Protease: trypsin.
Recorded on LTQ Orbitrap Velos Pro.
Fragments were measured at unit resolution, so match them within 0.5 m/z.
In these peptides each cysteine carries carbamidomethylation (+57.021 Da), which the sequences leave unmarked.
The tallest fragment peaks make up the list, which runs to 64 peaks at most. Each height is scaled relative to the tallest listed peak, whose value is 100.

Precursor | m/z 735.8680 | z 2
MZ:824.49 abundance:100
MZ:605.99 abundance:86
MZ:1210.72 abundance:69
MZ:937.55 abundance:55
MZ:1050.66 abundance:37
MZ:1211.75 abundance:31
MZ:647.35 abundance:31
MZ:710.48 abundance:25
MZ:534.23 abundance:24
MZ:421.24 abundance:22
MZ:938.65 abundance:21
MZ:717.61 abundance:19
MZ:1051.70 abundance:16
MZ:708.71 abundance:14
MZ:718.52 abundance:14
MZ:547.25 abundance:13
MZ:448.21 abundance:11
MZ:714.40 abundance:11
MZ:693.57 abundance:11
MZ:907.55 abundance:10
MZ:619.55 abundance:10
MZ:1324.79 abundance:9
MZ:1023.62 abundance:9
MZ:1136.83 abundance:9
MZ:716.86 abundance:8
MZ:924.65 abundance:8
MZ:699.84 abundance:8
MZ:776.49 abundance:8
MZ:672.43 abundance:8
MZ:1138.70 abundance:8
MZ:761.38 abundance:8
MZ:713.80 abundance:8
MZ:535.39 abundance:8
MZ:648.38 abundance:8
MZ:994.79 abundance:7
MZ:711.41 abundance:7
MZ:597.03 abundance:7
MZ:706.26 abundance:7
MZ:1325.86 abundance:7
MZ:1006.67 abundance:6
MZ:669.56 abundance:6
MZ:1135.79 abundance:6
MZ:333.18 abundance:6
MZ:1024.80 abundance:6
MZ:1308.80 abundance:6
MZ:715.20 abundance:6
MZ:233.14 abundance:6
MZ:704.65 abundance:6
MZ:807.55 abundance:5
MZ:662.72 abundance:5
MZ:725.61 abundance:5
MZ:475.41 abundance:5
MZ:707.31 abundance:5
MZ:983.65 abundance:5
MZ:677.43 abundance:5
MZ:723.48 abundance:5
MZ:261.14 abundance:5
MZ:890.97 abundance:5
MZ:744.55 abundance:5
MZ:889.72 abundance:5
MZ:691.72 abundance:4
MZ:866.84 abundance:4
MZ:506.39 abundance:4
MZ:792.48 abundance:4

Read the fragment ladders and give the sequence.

Charge 2+ and m/z 735.8680 put the neutral mass of the precursor at 1469.721 Da.

Here is the y series, read from the C-terminus and starting from water plus a proton (19.018):
y? 333.18: +314.16 = possibly K/Q + W (order not shown)
y? 448.21: +115.03 = D
y? 547.25: +99.04 = V
y? 710.48: +163.23 = Y
y? 824.49: +114.01 = N
y? 937.55: +113.06 = L/I
y? 1050.66: +113.11 = L/I
y? 1210.72: +160.06 = C(+57.02)
Taking the last y ion from MH+ leaves 260.01 = possibly E + M, or F + L/I, or L/I + M(+15.99), or P + Y (order not shown)

b series (read from the N-terminus; start 1.007, a proton):
b2 261.14: +260.13 = possibly E + M, or F + L/I, or L/I + M(+15.99), or P + Y (order not shown)
b3 421.24: +160.10 = C(+57.02)
b4 534.23: +112.99 = L/I
b5 647.35: +113.12 = L/I
b6 761.38: +114.03 = N
b7 924.65: +163.27 = Y
b8 1023.62: +98.97 = V
b9 1138.70: +115.08 = D
b? 1324.79: +186.09 = possibly W, or A + D, or E + G, or S + V (order not shown)
Step from the final b ion to the whole peptide (MH+ - H2O): 127.93 = K/Q

That gives (260.13 Da)CLLNYVD(186.09 Da)(K/Q); these steps do not settle the rest. Read L as L or I.

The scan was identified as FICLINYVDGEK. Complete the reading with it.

260.13 Da is FI, whose residues add up to 260.152.
186.09 Da is GE, whose residues add up to 186.064.
Its calculated mass is 1469.722 Da, and the precursor gives 1469.721.

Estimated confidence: 99%
Ions assigned:
| m/z | ion |
|---|---|
| 233.14 | a2 |
| 261.14 | b2 |
| 333.18 | y3 |
| 421.24 | b3 |
| 448.21 | y4 |
| 506.39 | a4 |
| 534.23 | b4 |
| 535.39 | b4 M+1 |
| 547.25 | y5 |
| 605.99 | y10++ |
| 619.55 | a5 |
| 647.35 | b5 |
| 648.38 | b5 M+1 |
| 710.48 | y6 |
| 711.41 | y6 M+1 |
| 744.55 | b6-NH3 |
| 761.38 | b6 |
| 807.55 | y7-NH3 |
| 824.49 | y7 |
| 907.55 | b7-NH3 |
| 924.65 | b7 |
| 937.55 | y8 |
| 938.65 | y8 M+1 |
| 1006.67 | b8-NH3 |
| 1023.62 | b8 |
| 1024.80 | b8 M+1 |
| 1050.66 | y9 |
| 1051.70 | y9 M+1 |
| 1138.70 | b9 |
| 1210.72 | y10 |
| 1211.75 | y10 M+1 |
| 1324.79 | b11 |
| 1325.86 | b11 M+1 |